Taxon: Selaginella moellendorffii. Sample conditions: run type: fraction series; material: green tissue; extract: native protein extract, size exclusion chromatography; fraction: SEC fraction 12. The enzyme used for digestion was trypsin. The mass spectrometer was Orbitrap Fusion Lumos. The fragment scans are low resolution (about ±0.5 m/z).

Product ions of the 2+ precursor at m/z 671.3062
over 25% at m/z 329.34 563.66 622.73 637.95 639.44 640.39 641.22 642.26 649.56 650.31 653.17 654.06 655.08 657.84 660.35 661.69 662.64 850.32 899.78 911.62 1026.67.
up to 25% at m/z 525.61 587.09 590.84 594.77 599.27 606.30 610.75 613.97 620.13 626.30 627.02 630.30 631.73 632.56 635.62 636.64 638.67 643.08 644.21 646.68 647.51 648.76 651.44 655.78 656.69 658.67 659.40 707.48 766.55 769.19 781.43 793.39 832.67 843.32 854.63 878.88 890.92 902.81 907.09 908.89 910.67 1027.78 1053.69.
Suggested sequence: DTVDGM(+15.99)TAM(+15.99)VAAK (confidence 90%)
Theoretical neutral mass: 1340.5952 Da
Share of listed intensity explained: 15%
Bond coverage: 6 of 12
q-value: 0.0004
Precursor neutral mass: 1340.598 Da
Order not shown by the fragments: G5-M6, A8-K13
Identified fragments:
563.66  y11^2
606.30  y6
613.97  y12^2
662.64  p-18^2
707.48  y7
911.62  y9
1026.67  y10
1027.78  y10 isotope